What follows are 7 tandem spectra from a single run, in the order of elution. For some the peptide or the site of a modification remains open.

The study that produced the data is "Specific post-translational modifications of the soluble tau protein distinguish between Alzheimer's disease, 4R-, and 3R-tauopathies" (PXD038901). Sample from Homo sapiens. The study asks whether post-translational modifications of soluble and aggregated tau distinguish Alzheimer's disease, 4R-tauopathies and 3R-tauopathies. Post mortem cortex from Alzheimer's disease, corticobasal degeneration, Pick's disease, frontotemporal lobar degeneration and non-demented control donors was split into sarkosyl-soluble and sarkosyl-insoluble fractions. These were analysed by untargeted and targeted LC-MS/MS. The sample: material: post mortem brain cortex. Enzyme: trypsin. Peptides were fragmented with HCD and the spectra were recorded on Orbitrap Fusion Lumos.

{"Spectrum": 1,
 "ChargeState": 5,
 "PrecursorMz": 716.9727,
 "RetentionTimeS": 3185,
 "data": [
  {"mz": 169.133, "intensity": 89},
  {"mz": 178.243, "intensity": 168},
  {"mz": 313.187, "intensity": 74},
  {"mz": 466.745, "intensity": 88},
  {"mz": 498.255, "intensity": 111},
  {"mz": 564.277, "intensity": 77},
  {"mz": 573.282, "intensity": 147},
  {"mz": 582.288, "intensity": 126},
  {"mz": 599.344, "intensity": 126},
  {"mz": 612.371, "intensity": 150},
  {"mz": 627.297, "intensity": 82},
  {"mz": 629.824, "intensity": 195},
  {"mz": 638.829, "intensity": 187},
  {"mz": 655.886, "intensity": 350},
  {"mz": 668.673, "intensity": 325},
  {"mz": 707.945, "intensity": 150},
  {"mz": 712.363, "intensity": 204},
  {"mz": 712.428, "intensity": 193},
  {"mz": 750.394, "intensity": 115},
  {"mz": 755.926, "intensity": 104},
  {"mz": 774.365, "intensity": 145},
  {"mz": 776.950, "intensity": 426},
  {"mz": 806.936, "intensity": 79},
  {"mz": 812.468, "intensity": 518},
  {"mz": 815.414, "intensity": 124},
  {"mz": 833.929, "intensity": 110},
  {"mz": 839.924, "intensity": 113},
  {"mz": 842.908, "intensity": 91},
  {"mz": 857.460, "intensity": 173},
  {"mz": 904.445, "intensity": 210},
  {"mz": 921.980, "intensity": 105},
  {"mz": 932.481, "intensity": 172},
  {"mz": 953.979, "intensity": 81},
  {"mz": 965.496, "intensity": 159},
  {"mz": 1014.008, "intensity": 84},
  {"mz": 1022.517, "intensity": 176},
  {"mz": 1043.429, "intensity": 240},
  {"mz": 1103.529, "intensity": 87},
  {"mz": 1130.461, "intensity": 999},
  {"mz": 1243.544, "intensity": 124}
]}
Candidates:
  KPPISHDDVSSIFLNSETIMFLHEIFHQGLK via the M+1 peak | high, 90%
Monoisotopic mass: 3578.8232 Da
Protein: Ras-specific guanine nucleotide-releasing factor 2 (RASGRF2, O14827)
Observed mass: 3579.827 Da (M+1 peak)
Order not fixed by the main ion series: K1-S11, M20-K31
Assignments: 750.394 -> y12++; 806.936 -> y13++; 857.460 -> y14++; 921.980 -> y15++; 965.496 -> y16++; 1022.517 -> y17++; 582.288 -> b11++; 638.829 -> b12++; 712.363 -> b13++; 1014.008 -> y17-NH3++; 573.282 -> b11-H2O++; 629.824 -> b12-H2O++

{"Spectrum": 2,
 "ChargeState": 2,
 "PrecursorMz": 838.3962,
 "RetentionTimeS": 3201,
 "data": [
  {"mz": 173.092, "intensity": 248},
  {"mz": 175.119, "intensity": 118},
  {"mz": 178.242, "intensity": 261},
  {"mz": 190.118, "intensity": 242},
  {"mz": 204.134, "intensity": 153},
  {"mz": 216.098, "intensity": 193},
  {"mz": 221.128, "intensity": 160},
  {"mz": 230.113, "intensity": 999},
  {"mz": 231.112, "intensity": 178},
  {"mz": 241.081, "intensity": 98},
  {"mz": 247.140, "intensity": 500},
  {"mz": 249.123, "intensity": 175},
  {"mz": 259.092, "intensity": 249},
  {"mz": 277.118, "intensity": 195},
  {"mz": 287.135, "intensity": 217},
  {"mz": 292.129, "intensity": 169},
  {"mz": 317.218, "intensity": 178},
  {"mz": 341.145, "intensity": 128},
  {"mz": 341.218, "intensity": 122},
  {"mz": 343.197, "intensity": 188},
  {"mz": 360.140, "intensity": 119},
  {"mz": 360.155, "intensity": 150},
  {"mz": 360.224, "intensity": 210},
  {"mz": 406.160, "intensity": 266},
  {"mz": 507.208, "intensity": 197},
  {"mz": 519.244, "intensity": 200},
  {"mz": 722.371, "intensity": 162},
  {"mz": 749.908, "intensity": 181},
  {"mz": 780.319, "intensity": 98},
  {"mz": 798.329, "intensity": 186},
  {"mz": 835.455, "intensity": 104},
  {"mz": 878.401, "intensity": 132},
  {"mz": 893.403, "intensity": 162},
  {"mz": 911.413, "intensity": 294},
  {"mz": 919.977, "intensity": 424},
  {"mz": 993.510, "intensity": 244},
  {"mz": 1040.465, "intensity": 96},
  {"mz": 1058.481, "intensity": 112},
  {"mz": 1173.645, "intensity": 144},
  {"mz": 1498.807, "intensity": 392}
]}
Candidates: no peptide assigned
Observed mass: 1674.778 Da

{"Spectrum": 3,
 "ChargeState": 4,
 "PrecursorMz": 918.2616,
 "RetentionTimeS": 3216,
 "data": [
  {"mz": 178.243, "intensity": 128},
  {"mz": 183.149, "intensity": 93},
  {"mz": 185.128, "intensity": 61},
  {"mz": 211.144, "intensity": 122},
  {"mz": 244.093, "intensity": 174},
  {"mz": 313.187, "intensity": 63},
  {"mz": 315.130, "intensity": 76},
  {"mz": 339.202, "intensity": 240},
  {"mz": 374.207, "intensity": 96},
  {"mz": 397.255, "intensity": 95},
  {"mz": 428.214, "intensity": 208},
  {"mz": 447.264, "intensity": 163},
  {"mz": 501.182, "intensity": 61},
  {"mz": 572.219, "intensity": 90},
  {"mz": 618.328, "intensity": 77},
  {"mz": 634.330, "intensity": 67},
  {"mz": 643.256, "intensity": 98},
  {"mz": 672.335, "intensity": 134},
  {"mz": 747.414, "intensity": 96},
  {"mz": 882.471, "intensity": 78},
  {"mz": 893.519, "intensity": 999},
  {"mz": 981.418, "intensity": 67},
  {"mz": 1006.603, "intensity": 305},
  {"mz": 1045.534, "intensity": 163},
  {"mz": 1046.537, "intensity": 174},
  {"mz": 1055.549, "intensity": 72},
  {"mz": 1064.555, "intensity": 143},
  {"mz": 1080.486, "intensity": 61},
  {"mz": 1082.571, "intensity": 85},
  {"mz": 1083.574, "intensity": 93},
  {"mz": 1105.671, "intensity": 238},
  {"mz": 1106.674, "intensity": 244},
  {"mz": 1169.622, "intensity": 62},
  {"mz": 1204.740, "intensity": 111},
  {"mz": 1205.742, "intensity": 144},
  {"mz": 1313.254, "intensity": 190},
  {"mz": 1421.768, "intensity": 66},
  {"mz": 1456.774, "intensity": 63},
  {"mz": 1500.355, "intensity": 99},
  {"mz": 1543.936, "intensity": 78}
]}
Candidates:
  LAQDPFPLYPGEVLEKDITPLQ(deam)VVLPNTALHLK | low, 45%
  LAQDPFPLYPGEVLEKDITPLQVVLPNTALHLK via the M+1 peak | very low, 35%
The extra dalton could be deamidation or an isotope peak.
Observed mass: 3669.017 Da
Assignments (first sequence): 397.255 -> y3; 893.519 -> y8; 447.264 -> y8++; 1006.603 -> y9; 1105.671 -> y10; 1204.740 -> y11; 1313.254 -> y24++; 185.128 -> b2; 313.187 -> b3; 428.214 -> b4; 672.335 -> b6; 882.471 -> b8; 1045.534 -> b9; 1055.549 -> b19-NH3++; 183.149 -> int. PL-CO; 211.144 -> int. PL; 244.093 -> int. QD; 315.130 -> int. AQD; 374.207 -> int. PLY; 618.328 -> int. PFPLY; 634.330 -> int. PNTALH; 1046.537 -> b9 iso1; 1106.674 -> y10 iso1; 1205.742 -> y11 iso1

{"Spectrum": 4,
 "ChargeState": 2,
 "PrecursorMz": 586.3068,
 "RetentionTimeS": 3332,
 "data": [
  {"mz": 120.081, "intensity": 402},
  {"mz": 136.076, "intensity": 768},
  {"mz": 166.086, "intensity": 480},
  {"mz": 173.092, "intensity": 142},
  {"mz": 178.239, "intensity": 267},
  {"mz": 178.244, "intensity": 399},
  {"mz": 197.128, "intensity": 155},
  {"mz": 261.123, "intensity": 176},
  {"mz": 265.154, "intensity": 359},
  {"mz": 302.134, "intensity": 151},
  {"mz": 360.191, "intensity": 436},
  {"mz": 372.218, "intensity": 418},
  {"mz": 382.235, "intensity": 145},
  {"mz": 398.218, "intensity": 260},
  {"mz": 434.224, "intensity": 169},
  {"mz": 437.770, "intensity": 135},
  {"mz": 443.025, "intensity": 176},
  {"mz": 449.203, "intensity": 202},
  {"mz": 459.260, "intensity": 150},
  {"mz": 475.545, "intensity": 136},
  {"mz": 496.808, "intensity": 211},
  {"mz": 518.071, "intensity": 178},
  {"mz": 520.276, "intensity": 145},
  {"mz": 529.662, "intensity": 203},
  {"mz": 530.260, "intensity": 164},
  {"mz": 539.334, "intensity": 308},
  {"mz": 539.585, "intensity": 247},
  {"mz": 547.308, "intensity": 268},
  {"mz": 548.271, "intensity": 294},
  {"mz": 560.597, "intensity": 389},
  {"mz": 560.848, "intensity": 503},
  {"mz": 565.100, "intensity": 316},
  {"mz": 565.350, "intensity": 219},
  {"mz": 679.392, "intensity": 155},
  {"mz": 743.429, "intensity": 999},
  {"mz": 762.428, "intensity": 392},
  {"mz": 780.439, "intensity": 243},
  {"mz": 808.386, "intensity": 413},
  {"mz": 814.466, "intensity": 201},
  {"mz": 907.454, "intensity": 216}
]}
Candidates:
  TAEFVPYVVF | very high, 99%
Monoisotopic mass: 1170.5961 Da
Protein: MAGUK p55 subfamily member 2 (MPP2, Q14168)
Observed mass: 1170.599 Da
Termini: one end was not made by the enzyme
Order not fixed by the main ion series: T1-A2, P6-Y7
Assignments: 166.086 -> y1; 265.154 -> y2; 173.092 -> b2; 302.134 -> b3; 449.203 -> b4; 548.271 -> b5; 808.386 -> b7; 907.454 -> b8; 530.260 -> b5-H2O; 520.276 -> a5; 360.191 -> int. VPY; 459.260 -> int. VPYV; 120.081 -> F immonium; 136.076 -> Y immonium

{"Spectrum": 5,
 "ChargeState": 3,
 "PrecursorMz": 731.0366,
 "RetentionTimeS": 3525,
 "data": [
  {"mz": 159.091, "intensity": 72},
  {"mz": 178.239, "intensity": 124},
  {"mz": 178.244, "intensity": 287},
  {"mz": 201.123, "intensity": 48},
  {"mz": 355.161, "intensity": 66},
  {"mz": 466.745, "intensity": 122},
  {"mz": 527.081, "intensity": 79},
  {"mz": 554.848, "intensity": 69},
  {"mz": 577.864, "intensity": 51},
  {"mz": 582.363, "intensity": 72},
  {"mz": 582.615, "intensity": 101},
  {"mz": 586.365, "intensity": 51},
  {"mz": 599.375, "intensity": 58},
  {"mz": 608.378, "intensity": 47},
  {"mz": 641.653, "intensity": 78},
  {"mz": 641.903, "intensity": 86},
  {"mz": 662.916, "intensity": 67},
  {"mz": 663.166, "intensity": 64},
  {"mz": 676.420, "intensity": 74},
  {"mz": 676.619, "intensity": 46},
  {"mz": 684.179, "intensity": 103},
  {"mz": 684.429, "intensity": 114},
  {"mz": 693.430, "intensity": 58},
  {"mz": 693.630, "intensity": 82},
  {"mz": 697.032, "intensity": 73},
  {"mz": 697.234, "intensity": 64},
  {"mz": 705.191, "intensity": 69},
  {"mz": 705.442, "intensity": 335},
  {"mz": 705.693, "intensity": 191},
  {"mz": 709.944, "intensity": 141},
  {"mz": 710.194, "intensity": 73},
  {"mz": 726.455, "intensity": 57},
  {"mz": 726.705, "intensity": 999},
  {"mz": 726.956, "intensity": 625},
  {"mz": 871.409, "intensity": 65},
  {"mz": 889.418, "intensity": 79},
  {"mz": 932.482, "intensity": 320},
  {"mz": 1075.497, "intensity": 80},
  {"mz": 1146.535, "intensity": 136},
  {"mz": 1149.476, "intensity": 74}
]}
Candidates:
  (carb)-FLVHDSFWALPEQFLGNK | very low, 25%
Observed mass: 2190.088 Da
Assignments: 932.482 -> y8; 466.745 -> y8++; 889.418 -> b7; 1075.497 -> b8; 1146.535 -> b9; 871.409 -> b7-H2O; 159.091 -> W immonium

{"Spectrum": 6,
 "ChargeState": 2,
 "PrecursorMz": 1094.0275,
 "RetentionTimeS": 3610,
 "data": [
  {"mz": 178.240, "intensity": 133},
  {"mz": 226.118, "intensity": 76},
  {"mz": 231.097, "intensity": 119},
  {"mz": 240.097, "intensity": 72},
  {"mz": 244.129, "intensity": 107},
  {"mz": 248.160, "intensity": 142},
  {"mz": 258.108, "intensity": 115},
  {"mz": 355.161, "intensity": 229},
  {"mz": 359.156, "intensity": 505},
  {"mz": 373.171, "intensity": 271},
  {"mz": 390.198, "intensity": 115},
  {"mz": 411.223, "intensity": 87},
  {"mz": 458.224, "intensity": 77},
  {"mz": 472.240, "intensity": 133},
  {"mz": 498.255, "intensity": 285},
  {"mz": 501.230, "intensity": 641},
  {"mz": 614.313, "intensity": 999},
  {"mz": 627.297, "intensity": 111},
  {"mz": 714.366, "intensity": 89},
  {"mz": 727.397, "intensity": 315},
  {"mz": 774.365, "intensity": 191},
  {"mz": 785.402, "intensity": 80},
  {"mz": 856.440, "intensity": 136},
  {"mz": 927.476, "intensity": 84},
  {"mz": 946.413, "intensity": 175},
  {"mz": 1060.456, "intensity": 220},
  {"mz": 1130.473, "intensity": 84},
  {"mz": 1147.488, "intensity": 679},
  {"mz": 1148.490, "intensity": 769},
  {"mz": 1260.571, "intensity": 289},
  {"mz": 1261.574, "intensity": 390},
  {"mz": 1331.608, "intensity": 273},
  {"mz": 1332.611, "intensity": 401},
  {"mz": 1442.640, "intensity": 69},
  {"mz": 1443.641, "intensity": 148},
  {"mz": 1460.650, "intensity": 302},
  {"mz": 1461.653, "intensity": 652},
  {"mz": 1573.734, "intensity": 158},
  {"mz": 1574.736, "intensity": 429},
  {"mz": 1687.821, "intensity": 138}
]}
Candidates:
  (carb)-VTEQLIEAISNGDFESYTK | high, 90%
Monoisotopic mass: 2186.0379 Da
Protein: Calcium/calmodulin-dependent protein kinase type II subunit alpha (CAMK2A, Q9UQM7)
Observed mass: 2186.040 Da
Order not fixed by the main ion series: V1-T2, G12-D13, T18-K19
Assignments: 248.160 -> y2; 411.223 -> y3; 498.255 -> y4; 627.297 -> y5; 774.365 -> y6; 946.413 -> y8; 1060.456 -> y9; 1147.488 -> y10; 1260.571 -> y11; 1331.608 -> y12; 1460.650 -> y13; 1573.734 -> y14; 244.129 -> b2; 373.171 -> b3; 501.230 -> b4; 614.313 -> b5; 727.397 -> b6; 856.440 -> b7; 927.476 -> b8; 1442.640 -> y13-H2O; 226.118 -> b2-H2O; 355.161 -> b3-H2O; 231.097 -> int. TE; 240.097 -> int. EQ-H2O; 258.108 -> int. EQ; 359.156 -> int. TEQ; 472.240 -> int. TEQL; 1148.490 -> y10 iso1; 1261.574 -> y11 iso1; 1332.611 -> y12 iso1

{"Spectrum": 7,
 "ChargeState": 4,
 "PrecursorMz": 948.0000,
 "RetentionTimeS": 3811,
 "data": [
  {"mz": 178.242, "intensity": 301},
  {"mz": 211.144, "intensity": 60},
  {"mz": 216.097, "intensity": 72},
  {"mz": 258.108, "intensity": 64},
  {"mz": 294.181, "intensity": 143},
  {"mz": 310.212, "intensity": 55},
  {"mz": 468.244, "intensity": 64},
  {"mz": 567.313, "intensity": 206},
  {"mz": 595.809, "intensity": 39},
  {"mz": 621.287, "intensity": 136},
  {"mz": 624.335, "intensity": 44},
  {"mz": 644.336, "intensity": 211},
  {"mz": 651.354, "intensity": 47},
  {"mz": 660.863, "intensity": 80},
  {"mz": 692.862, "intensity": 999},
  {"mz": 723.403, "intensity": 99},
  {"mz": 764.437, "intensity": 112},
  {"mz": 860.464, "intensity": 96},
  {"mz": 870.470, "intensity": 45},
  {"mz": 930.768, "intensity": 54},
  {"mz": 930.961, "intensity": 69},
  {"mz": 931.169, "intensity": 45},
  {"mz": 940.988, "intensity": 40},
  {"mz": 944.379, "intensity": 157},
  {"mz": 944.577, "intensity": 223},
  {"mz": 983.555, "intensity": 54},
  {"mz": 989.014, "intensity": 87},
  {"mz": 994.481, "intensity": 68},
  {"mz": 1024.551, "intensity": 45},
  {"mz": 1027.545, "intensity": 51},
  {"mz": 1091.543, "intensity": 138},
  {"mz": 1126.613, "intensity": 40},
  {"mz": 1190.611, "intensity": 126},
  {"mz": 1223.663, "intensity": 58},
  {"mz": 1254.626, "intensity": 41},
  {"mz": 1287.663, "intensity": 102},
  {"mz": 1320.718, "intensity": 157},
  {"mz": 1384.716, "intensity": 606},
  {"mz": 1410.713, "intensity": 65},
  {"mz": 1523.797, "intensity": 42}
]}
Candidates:
  AADPLVGVFLWGVAHSINELSQVPPPVM(ox)LLPDDFK via the M+1 peak | high, 85%
Monoisotopic mass: 3786.9695 Da
Protein: Phosphatidylinositol 5-phosphate 4-kinase type-2 gamma (PIP4K2C, Q8TBX8)
Observed mass: 3787.971 Da (M+1 peak)
Order not fixed by the main ion series: A1-D3, P4-L5, W11-E19, L20-V23, P26-V27, M28-L30, P31-D33, F34-K35
Assignments: 294.181 -> y2; 621.287 -> y5; 994.481 -> y8; 1190.611 -> y10; 595.809 -> y10++; 1287.663 -> y11; 644.336 -> y11++; 1384.716 -> y12; 692.862 -> y12++; 258.108 -> b3; 468.244 -> b5; 567.313 -> b6; 624.335 -> b7; 723.403 -> b8; 870.470 -> b9; 983.555 -> b10; 989.014 -> b19++; 1126.613 -> y10-CH4SO; 1223.663 -> y11-CH4SO; 1320.718 -> y12-CH4SO; 660.863 -> y12-CH4SO++; 211.144 -> int. PL; 216.097 -> int. SQ; 310.212 -> int. PLV; 651.354 -> int. PPPVM(ox)L